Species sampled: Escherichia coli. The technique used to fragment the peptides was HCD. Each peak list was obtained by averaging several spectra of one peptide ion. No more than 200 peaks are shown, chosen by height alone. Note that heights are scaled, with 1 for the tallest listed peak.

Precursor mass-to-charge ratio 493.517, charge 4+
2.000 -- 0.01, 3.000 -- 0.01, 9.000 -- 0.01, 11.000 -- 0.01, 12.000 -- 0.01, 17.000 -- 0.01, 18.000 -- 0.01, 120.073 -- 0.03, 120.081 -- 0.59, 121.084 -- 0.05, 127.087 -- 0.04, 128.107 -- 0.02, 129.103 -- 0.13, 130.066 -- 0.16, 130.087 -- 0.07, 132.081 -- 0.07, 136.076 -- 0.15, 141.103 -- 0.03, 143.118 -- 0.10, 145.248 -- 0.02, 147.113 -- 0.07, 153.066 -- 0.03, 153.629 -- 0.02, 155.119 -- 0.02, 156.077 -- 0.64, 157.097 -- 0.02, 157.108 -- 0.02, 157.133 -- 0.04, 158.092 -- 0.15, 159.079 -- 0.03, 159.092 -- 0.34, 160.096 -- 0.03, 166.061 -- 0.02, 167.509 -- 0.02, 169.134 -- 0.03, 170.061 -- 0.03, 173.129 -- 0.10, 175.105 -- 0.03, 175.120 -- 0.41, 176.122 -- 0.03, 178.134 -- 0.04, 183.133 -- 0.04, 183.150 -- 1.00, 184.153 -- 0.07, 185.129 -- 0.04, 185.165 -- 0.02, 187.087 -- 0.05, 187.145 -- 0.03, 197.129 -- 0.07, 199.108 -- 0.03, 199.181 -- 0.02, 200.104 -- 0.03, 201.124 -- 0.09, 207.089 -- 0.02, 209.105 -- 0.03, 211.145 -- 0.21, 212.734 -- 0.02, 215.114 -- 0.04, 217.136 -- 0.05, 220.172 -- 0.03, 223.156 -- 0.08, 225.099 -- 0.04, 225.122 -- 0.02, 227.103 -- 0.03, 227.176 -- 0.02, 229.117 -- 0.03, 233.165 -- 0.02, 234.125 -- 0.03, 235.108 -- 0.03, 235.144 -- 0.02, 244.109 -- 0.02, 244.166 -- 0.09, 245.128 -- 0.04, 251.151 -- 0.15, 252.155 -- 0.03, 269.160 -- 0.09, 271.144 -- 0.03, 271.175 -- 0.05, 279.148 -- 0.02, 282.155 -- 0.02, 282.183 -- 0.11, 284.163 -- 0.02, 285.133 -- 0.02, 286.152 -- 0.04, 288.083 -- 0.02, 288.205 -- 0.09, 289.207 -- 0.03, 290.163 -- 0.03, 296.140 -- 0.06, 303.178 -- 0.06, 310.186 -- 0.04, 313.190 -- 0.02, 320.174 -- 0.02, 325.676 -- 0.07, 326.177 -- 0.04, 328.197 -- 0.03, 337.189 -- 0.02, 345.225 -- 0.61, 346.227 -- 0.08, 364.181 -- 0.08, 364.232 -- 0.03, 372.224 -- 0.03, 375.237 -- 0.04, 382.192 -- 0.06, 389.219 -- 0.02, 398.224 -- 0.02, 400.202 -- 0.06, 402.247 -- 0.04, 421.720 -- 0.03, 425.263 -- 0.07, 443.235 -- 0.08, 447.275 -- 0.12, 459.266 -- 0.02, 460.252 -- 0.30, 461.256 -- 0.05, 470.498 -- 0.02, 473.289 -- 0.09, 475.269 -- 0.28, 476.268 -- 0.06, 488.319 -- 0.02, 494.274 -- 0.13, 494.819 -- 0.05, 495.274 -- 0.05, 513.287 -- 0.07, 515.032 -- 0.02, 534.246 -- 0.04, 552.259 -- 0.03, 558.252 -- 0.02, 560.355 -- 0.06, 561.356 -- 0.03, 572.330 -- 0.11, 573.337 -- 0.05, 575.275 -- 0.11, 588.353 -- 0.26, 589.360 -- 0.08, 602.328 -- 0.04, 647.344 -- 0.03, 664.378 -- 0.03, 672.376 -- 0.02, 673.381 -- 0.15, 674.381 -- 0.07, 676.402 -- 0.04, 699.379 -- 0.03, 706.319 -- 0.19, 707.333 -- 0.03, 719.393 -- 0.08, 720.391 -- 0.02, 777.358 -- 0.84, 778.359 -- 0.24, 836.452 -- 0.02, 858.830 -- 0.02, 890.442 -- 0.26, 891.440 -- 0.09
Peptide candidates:
1. IGAVHSVIFGGFSPEAVAGR (probable, 90%)
Modified residues: none | Intensity explained: 14% | Backbone bonds with an ion: 7 of 19 | Protein match: Acetyl-coenzyme A synthetase (acs, P27550) | Residues: 155-174 | Taxon: Escherichia coli | Order not shown by the fragments: I1-V7, I8-S13, A18-G19
Peak labels: 120.081 immonium F, 121.084 immonium F isotope, 143.118 a2, 157.108 y1-H2O, 158.092 y1-NH3, 175.120 y1, 176.122 y1 isotope, 215.114 y2-NH3, 286.152 y3-NH3, 303.178 y3, 402.247 y4, 473.289 y5, 602.328 y6, 664.378 b7, 699.379 y7